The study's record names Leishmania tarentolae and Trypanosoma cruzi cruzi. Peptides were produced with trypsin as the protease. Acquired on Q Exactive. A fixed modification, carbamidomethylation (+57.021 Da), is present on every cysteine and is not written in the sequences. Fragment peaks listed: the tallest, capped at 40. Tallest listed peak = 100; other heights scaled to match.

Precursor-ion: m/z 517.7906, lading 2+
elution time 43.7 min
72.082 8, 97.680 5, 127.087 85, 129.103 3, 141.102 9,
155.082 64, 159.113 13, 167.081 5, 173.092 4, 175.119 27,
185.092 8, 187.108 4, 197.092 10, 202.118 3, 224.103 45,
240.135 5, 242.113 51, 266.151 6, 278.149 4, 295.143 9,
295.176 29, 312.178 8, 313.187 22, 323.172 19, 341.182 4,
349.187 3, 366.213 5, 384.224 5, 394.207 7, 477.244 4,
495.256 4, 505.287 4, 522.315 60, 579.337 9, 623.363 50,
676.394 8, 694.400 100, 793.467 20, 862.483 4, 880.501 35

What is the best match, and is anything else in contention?
#1 GPSVATPLHR | 99%

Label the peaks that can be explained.
  175.119 y1
  312.178 y2
  522.315 y4
  623.363 y5
  694.400 y6
  793.467 y7
  880.501 y8
  155.082 b2
  242.113 b3
  341.182 b4
  505.287 y4-NH3
  676.394 y6-H2O
  862.483 y8-H2O
  224.103 b3-H2O
  323.172 b4-H2O
  394.207 b5-H2O
  495.256 b6-H2O
  127.087 a2
  313.187 a4
  159.113 internal SV-CO
  167.081 internal PS-H2O
  173.092 internal AT
  185.092 internal PS
  187.108 internal SV
  72.082 V immonium

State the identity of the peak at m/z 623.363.
At m/z 623.363 the ion is y5, which denotes the last 5 residues (TPLHR), charge 1+.

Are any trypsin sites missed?
Missed cleavages: none.

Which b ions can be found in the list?
b2, b3 and b4.